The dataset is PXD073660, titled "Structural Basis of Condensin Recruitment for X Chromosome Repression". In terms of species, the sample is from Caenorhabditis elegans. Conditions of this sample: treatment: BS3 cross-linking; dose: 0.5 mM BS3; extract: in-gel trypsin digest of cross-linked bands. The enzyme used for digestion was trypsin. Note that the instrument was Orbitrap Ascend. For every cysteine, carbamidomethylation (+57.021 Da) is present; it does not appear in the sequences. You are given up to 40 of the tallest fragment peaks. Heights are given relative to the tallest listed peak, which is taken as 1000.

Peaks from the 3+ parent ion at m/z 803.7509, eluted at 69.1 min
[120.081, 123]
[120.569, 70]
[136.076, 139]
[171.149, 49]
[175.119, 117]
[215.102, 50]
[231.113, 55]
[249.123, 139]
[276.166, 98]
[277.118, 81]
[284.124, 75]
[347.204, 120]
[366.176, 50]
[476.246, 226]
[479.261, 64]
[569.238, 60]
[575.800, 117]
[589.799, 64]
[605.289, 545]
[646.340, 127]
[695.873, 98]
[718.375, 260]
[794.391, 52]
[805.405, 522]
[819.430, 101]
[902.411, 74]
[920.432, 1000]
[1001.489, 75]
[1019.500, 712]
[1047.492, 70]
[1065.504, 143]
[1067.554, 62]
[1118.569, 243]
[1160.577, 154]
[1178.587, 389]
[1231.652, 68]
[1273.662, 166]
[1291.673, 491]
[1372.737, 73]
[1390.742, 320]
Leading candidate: EFYFLIHDILVVDSLEEATR
Confidence: confident, 99%
Calculated mass: 2408.2264 Da
Error: +1.9 ppm
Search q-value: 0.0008
Protein: Chromosome condensation protein dpy-27 (dpy-27, P48996)
Taxon: Caenorhabditis elegans
Observed mass: 2408.231 Da
Stretches of unproven order: E1-F2, Y3-D8
Assigned peaks:
mz,ion
175.12,y1
276.17,y2
347.20,y3
476.25,y4
605.29,y5
718.38,y6
805.41,y7
920.43,y8
1019.50,y9
1118.57,y10
1231.65,y11
277.12,b2
1065.50,b8
1178.59,b9
589.80,b9++
1291.67,b10
646.34,b10++
1390.74,b11
695.87,b11++
1001.49,y9-H2O
569.24,b4-H2O
1047.49,b8-H2O
1160.58,b9-H2O
1273.66,b10-H2O
1372.74,b11-H2O
249.12,a2
215.10,int(VD)
366.18,int(IHD)
479.26,int(LIHD)
120.08,immonium F
136.08,immonium Y